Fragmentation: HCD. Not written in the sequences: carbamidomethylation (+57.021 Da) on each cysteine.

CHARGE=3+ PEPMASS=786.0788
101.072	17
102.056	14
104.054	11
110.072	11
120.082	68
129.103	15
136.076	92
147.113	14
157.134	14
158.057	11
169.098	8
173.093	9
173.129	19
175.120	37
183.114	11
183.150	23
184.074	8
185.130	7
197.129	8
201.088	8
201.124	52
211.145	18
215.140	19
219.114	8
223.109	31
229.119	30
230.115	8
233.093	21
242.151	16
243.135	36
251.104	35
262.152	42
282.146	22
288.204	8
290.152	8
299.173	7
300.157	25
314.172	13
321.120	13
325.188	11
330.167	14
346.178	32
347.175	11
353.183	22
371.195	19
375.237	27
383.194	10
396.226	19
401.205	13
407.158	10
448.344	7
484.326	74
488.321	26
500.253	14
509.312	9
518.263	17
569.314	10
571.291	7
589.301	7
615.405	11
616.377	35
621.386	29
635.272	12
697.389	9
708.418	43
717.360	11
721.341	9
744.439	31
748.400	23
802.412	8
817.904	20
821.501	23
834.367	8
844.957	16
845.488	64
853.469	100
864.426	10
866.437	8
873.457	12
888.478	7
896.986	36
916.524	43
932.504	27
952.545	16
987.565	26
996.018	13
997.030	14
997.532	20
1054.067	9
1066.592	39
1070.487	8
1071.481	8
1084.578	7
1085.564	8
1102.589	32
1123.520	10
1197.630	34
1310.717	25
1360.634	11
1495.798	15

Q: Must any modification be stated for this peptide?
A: No.

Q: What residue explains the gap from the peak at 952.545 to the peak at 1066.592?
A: Gap of 114.047 observed, consistent with residue mass 114.043 for asparagine (N).

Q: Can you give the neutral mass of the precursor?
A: Computed: 2355.215 Da. Method: (m/z − 1.00728) × 3.

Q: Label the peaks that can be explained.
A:
mz,ion
175.120,y1 +R
288.204,y2 +I
484.326,y4 +PV
621.386,y5 +H
708.418,y6 +S
821.501,y7 +L
952.545,y8 +M
1066.592,y9 +N
1197.630,y10 +M
1310.717,y11 +L
1495.798,y13 +GQ
748.400,y13++
853.469,y15++ +PL
896.986,y16++ +S
932.504,y17++ +A
997.030,y18++ +E
251.104,b2 +YS
844.957,y15-NH3++
888.478,y16-NH3++
233.093,b2-H2O
346.178,b3-H2O
223.109,a2
299.173,int. LGQ
314.172,int. LEA
330.167,int. SLE
396.226,int. PLGQ
401.205,int. SLEA
509.312,int. PLGQL
101.072,immonium Q
102.056,immonium E
104.054,immonium M
110.072,immonium H
136.076,immonium Y
997.532,y18++ 13C

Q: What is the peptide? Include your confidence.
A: YSLEASPLGQLMNMLSHPVIR
P(correct): 99%

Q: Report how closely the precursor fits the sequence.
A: Calculation gives m/z 786.0766, hence an error of +2.8 ppm.

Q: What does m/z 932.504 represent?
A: Ion y17++ is the peak at m/z 932.504: the last 17 residues (ASPLGQLMNMLSHPVIR), charge 2+.

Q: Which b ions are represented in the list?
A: b2.